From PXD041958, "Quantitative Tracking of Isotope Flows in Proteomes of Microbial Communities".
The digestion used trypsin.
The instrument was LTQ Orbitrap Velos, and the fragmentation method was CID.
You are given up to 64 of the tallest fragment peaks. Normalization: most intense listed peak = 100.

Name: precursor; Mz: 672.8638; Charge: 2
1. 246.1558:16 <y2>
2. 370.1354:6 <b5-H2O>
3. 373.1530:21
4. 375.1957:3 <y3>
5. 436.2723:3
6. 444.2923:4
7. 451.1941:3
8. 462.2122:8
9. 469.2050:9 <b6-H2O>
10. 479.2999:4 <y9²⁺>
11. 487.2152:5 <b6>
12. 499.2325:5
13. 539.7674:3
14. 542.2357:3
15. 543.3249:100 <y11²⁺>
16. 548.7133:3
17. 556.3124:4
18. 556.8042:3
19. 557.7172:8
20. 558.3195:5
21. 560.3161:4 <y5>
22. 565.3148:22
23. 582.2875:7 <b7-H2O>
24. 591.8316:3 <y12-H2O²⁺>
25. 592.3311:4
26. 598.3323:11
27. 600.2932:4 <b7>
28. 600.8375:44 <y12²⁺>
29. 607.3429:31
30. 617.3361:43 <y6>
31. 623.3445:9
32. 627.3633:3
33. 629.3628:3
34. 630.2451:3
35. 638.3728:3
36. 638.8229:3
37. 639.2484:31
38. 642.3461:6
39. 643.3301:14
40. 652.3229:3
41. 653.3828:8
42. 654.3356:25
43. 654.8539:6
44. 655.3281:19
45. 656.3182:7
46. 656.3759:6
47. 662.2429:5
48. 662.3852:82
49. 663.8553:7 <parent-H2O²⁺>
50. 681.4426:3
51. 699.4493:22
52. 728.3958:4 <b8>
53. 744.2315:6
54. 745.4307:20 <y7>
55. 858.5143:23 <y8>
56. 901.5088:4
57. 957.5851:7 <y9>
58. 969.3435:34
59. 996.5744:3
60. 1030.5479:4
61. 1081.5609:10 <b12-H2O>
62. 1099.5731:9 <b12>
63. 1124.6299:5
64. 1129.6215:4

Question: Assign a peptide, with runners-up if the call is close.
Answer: SGN[Deamidated]GAVLKGGKEAR
Match confidence: 99%